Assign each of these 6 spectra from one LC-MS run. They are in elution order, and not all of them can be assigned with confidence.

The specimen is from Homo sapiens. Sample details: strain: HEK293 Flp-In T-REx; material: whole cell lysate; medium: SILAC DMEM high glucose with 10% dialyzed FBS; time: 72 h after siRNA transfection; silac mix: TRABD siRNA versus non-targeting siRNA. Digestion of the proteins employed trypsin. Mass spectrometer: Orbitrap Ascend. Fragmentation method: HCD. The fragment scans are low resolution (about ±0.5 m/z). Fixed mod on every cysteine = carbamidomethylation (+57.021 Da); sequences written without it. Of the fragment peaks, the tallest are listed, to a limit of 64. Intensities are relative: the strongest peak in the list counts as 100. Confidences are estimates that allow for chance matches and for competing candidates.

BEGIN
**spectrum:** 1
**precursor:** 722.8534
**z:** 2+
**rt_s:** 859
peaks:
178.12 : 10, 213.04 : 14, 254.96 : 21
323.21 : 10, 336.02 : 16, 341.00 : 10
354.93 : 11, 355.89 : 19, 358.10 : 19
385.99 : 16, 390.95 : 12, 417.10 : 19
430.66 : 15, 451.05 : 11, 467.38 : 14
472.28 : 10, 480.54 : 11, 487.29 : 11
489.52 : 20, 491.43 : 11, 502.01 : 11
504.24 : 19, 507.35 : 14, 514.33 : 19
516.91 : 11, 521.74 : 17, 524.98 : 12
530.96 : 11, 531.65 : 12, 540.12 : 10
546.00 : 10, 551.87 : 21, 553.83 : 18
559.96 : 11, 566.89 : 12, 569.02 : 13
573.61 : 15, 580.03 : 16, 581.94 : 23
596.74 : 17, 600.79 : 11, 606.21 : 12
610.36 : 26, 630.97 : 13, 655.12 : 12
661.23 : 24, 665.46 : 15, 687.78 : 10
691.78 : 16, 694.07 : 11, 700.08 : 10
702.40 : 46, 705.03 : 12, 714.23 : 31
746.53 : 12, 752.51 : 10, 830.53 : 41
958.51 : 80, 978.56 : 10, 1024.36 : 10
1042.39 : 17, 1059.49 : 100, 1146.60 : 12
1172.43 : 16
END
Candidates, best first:
  GSQITQQSTNQSR(+10), 99%
Molecular formula: C49[13C]6H95N17[15N]4O24
Precursor neutral mass: 1443.692 Da
Fragment ions:
487.29	b5
514.33	y4
702.40	y6
714.23	prec-H2O++
830.53	y7
958.51	y8
1059.49	y9

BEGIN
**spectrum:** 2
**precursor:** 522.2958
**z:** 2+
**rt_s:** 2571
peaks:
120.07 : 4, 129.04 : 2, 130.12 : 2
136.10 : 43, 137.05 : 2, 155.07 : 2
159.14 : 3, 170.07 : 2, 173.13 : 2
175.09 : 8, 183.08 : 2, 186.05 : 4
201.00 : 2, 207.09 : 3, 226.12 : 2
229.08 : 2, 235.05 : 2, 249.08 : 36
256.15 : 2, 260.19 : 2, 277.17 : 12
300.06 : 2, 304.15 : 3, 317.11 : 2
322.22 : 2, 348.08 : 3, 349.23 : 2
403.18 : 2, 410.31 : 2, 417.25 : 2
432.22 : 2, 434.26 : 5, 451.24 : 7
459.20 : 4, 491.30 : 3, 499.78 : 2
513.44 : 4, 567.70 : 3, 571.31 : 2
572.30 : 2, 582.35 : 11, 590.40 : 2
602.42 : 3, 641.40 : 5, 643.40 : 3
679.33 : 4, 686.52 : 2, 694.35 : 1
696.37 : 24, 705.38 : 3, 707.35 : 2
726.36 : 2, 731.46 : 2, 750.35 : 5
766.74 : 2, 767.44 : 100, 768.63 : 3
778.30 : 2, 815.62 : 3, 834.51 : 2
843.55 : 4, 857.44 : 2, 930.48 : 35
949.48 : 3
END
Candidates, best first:
  LDEYIAIAK(+8), 99%
Molecular formula: C42[13C]6H78N8[15N]2O15
Precursor neutral mass: 1042.577 Da
Fragment ions:
136.10	Y immonium
155.07	y1
201.00	a2
226.12	y2
229.08	b2
705.38	b6
815.62	y7
930.48	y8

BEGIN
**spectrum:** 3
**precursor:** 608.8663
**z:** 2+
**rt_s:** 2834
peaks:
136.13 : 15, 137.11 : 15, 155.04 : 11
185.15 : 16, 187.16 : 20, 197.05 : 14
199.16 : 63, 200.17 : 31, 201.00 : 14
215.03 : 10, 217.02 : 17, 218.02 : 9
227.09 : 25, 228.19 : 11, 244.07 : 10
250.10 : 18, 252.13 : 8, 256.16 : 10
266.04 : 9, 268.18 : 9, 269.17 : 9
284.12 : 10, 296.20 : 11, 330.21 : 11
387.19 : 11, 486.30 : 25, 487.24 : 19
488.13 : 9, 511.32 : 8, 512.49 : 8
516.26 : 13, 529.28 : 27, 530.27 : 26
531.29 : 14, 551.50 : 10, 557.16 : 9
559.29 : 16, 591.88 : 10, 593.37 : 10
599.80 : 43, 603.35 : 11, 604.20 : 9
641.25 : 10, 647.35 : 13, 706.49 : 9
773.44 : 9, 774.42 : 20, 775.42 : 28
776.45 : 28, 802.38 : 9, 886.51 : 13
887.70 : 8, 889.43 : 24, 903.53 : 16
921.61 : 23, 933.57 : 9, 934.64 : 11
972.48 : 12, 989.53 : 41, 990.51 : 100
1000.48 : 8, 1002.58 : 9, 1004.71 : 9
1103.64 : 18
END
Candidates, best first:
  R(+10)EPLSLINVR(+10), 60%
  something else, 40%
Precursor neutral mass: 1215.718 Da
Fragment ions:
185.15	y1
268.18	a2
284.12	y2
296.20	b2
511.32	y4
593.37	b5
599.80	prec-H2O++
706.49	b6
802.38	b7-NH3
903.53	y8-H2O
921.61	y8
933.57	b8

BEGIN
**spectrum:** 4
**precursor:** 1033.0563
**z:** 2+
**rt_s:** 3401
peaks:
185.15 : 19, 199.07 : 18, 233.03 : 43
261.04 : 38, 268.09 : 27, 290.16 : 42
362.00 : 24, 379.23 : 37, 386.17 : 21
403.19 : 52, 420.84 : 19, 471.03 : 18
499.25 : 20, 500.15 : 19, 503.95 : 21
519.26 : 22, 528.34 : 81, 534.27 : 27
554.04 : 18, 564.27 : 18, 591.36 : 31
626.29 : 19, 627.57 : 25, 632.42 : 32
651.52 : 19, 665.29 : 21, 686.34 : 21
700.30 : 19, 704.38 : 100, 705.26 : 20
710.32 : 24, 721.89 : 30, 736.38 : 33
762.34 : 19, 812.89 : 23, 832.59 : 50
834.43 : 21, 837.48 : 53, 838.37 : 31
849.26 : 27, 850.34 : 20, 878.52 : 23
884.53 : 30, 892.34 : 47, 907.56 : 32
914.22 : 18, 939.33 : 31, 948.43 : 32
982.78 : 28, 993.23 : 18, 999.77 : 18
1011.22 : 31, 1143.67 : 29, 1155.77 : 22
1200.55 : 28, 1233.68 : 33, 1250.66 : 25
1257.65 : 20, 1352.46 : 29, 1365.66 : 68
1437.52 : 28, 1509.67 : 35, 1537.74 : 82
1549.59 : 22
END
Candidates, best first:
  VIR(+10)PLDQPSSFDATPYIK(+8), 85%
  something else, 15%
Molecular formula: C82[13C]12H147N17[15N]6O28
Precursor neutral mass: 2064.098 Da
Fragment ions:
185.15	a2
268.09	y2
379.23	b3
528.34	y4
686.34	b6-H2O
700.30	y6
704.38	b6
705.26	b6 M+1
832.59	b7
1233.68	y11
1250.66	b11
1365.66	b12
1537.74	b14

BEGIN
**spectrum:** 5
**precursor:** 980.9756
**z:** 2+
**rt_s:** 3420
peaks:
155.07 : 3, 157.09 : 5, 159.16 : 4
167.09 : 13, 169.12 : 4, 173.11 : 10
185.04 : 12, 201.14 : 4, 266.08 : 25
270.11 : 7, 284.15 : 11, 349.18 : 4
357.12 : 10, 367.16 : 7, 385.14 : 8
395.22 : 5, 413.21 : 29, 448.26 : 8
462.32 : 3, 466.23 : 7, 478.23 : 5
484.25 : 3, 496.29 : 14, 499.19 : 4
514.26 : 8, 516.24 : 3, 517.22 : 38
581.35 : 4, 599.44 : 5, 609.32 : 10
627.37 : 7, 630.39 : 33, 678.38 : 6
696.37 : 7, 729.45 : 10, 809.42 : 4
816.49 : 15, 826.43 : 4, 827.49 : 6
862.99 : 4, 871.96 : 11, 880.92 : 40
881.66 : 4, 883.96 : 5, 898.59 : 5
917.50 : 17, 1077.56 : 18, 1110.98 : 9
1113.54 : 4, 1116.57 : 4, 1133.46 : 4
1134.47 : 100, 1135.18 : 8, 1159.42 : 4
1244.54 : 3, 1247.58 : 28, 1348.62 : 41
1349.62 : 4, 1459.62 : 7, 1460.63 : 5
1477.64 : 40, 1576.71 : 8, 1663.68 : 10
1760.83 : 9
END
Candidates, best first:
  SLPSVETLGCTSVICSDK(+8), 99%
Molecular formula: C74[13C]6H137N19[15N]2O31S2
Precursor neutral mass: 1959.937 Da
Fragment ions:
155.07	y1
173.11	a2
201.14	b2
357.12	y3
367.16	b4-H2O
385.14	b4
466.23	b5-H2O
484.25	b5
499.19	y4-H2O
517.22	y4
630.39	y5
696.37	b7-H2O
729.45	y6
809.42	b8-H2O
816.49	y7
827.49	b8
871.96	y16-H2O++
880.92	y16++
917.50	y8
1077.56	y9
1116.57	y10-H2O
1134.47	y10
1247.58	y11
1348.62	y12
1349.62	y12 M+1
1459.62	y13-H2O
1477.64	y13
1576.71	y14
1663.68	y15
1760.83	y16

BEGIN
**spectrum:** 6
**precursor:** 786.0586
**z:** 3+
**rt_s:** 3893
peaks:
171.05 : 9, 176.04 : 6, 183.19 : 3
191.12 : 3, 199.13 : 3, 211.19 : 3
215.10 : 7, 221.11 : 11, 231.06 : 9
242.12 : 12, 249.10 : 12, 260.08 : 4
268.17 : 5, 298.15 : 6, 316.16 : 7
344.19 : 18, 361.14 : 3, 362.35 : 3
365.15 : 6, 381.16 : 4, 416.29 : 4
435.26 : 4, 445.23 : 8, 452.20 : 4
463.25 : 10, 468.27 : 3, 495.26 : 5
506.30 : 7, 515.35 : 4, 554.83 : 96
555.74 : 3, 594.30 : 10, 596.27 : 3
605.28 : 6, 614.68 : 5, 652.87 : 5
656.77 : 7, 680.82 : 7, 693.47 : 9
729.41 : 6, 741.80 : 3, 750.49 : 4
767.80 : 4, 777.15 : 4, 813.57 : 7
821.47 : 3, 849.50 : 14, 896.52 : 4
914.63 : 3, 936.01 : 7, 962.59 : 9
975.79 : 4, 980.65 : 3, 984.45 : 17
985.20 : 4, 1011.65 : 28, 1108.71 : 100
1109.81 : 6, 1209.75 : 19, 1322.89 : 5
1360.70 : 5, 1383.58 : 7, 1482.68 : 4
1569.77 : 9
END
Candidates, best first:
  GIAFPTSISVNNCVCHFSPLK(+8), 90%
Molecular formula: C98[13C]6H162N26[15N]2O30S2
Precursor neutral mass: 2355.154 Da
Fragment ions:
171.05	b2
183.19	y3++
242.12	b3
268.17	y2
365.15	y3
435.26	y4-NH3
452.20	y4
468.27	b5-H2O
741.80	y12++
896.52	y7
936.01	y16++
984.45	y17++
1383.58	y11
1482.68	y12
1569.77	y13